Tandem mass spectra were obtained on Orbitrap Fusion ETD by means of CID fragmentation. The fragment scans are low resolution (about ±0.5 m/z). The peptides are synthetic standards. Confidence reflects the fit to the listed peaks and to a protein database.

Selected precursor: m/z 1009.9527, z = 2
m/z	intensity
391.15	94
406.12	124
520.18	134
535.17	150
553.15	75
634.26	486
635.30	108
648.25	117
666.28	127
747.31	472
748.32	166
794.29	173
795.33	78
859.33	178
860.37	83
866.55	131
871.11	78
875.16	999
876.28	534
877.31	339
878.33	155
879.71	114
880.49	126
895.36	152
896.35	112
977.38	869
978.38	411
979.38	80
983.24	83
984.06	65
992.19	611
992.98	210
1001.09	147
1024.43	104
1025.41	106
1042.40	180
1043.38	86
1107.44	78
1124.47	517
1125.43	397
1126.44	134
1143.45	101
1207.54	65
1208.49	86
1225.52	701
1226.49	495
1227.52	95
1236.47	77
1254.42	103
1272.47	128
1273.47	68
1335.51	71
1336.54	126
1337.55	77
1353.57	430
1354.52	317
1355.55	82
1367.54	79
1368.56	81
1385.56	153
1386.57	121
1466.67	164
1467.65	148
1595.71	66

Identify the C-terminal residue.
Arginine (R).

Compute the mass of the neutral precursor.
2017.891 Da, found by subtracting 1.00728 from the m/z and multiplying the difference by 2.

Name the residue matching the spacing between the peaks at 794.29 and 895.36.
They sit 101.07 apart, and that matches threonine (T) (residue mass 101.05).

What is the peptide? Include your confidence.
EMYELQTFTELNEESR - secure

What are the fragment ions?
391.15 y3+
406.12 b3-H2O+
520.18 y4+
535.17 b4-H2O+
553.15 b4+
634.26 y5+
635.30 y5+ isotope
648.25 b5-H2O+
666.28 b5+
747.31 y6+
748.32 y6+ isotope
794.29 b6+
795.33 b6+ isotope
859.33 y7-NH3+
860.37 y7-NH3+ isotope
895.36 b7+
896.35 b7+ isotope
977.38 y8+
978.38 y8+ isotope
1001.09 p-H2O++
1024.43 b8-H2O+
1025.41 b8-NH3+
1042.40 b8+
1043.38 b8+ isotope
1107.44 y9-NH3+
1124.47 y9+
1125.43 y9+ isotope
1143.45 b9+
1207.54 y10-H2O+
1208.49 y10-NH3+
1225.52 y10+
1226.49 y10+ isotope
1254.42 b10-H2O+
1272.47 b10+
1273.47 b10+ isotope
1335.51 y11-H2O+
1336.54 y11-NH3+
1337.55 y11-NH3+ isotope
1353.57 y11+
1354.52 y11+ isotope
1367.54 b11-H2O+
1368.56 b11-NH3+
1385.56 b11+
1386.57 b11+ isotope
1466.67 y12+
1467.65 y12+ isotope
1595.71 y13+

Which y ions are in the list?
y3, y4, y5, y6, y8, y9, y10, y11, y12 and y13.